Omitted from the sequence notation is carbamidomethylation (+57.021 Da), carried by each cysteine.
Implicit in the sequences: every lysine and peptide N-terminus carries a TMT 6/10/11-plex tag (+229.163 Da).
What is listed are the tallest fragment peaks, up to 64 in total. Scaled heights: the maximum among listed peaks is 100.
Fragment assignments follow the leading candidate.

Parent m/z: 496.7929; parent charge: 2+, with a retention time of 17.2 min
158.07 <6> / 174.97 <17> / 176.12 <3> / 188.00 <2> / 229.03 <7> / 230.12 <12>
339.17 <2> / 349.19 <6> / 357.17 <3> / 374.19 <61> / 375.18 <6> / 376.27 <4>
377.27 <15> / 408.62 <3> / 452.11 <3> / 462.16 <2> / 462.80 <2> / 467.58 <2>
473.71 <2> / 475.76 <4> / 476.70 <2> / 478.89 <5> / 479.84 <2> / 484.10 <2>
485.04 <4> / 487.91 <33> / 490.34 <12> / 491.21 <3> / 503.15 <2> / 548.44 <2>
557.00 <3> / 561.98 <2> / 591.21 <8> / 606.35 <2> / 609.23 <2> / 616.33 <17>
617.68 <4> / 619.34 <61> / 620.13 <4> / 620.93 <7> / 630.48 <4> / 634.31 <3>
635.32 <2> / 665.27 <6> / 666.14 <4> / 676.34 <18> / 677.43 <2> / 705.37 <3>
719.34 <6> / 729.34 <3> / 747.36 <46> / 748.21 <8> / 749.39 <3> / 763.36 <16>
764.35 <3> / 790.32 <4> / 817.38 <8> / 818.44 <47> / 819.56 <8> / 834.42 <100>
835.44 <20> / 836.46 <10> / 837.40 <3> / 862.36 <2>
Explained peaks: 174.97 y1; 374.19 y4; 503.15 y5; 616.33 y6; 377.27 b1; 490.34 b2; 619.34 b3; 676.34 b4; 747.36 b5; 818.44 b6; 158.07 y1-NH3; 357.17 y4-NH3; 729.34 b5-H2O; 349.19 a1; 487.91 precursor-H2O^2; 375.18 y4 isotope; 491.21 b2 isotope; 677.43 b4 isotope; 748.21 b5 isotope; 819.56 b6 isotope
Best candidate: FLEGAAR
Conf.: 0.98
Mass error: +5.9 ppm; Explained intensity: 56%; Cleavages seen: 6 of 6; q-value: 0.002; Species: Escherichia coli; Measured neutral mass: 991.571 Da; Residues the ladder does not order: none

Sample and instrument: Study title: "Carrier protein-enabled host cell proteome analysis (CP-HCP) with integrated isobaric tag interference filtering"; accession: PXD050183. The specimen is from Escherichia coli. Protease: trypsin. The instrument in this experiment was Orbitrap Fusion; ions were fragmented by CID. The fragment scans are low resolution (about ±0.5 m/z).